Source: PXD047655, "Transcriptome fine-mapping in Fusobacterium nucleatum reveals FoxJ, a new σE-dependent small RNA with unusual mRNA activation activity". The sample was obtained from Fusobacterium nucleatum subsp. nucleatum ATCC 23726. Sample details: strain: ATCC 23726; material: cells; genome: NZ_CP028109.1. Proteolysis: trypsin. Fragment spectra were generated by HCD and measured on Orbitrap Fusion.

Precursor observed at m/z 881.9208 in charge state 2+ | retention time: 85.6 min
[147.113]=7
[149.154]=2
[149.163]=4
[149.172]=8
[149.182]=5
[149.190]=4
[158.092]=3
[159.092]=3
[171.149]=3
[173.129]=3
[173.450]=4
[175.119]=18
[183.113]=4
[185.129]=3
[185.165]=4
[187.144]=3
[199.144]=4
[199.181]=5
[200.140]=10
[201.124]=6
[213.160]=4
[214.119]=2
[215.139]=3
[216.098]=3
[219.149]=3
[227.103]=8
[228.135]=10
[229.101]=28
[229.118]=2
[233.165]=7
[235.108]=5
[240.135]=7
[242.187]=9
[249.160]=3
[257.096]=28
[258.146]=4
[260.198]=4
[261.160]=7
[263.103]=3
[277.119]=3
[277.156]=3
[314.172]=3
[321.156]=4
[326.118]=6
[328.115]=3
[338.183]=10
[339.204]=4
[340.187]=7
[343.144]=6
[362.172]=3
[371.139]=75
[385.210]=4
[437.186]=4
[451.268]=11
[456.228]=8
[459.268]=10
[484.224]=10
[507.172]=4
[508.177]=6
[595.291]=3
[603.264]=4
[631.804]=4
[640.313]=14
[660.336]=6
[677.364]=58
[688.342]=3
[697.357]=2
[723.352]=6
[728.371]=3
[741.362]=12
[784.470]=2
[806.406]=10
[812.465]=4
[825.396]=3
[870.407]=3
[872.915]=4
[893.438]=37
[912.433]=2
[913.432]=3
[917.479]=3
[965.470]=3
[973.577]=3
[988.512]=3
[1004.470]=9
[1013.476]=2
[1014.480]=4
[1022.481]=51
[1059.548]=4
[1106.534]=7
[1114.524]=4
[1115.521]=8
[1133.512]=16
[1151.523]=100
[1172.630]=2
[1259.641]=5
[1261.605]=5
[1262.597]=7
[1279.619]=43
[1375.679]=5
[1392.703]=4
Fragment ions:
mz,ion
1151.523,y9
371.139,b3
677.364,y5
1022.481,y8
1279.619,y10
893.438,y7
229.101,a2
257.096,b2
175.119,y1
1133.512,y9-H2O
640.313,y10++
741.362,b6
451.268,y3
200.140,internal IN-CO
228.135,internal IN
806.406,y6
338.183,y2
484.224,b4
1004.470,y8-H2O
242.187,internal LK
456.228,a4
227.103,internal EP
1262.597,y10-NH3
240.135,internal KE-H2O
340.187,internal PEI
723.352,b6-H2O
343.144,a3
660.336,y5-NH3
1261.605,y10-H2O
1375.679,y11-NH3
872.915,precursor-H2O++
1392.703,y11
258.146,internal KE
321.156,y2-NH3
631.804,y10-NH3++
870.407,b7
595.291,b5-NH3
158.092,y1-NH3
688.342,y11-NH3++
277.156,internal IY
249.160,internal IY-CO
ID: C(pyrocam)INLKEESEPEIYR, probability 75%
Measured neutral mass: 1761.827 Da